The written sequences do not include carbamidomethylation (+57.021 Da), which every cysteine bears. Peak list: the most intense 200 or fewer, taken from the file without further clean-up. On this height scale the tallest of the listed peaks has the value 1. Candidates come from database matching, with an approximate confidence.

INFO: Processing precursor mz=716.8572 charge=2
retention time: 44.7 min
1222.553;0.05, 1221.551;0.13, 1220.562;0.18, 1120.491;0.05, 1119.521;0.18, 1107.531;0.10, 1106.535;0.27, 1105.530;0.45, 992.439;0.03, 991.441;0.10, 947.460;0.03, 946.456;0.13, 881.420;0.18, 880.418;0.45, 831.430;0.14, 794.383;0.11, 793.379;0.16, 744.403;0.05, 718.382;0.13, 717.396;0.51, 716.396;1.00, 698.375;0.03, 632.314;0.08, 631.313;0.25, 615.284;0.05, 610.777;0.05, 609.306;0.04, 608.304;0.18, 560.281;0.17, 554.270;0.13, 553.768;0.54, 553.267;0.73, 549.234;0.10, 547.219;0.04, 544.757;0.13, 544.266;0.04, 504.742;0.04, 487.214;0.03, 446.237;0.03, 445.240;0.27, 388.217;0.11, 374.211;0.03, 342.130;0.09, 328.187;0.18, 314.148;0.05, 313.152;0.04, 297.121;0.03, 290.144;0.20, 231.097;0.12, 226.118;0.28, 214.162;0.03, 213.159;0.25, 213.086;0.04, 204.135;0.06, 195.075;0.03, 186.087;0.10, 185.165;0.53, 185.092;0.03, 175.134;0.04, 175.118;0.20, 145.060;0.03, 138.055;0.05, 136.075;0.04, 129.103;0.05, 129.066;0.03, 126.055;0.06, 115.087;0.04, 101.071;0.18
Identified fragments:
101.071: Imm-Q
129.103: y1-H2O
136.075: Imm-Y
145.060: int SG
185.092: int PS
185.165: a2
186.087: int GQ
204.135: y2
213.086: int DP
213.159: b2
214.162: b2 isotope
226.118: int PQ
313.152: int PQS
328.187: b3
388.217: y4
445.240: y5
504.742: y10²⁺
544.266: y11-H2O²⁺
544.757: y11-NH3²⁺
553.267: y11²⁺
553.768: y11²⁺ isotope
554.270: y11²⁺ 2nd isotope
608.304: y6
609.306: y6 isotope
610.777: y12²⁺
793.379: y8
794.383: y8 isotope
880.418: y9
881.420: y9 isotope
991.441: y10-NH3
992.439: y10-NH3 isotope
1105.530: y11
1106.535: y11 isotope
1107.531: y11 2nd isotope
1220.562: y12
Ranking: {"VLDPQSGQYGPSGK": "99%"}
PTMs: none
Mass error: +0.3 ppm
Explained intensity: 60%
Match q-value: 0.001

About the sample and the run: Digest: trypsin. Peptides were fragmented with HCD and the spectra were recorded on Q Exactive HF.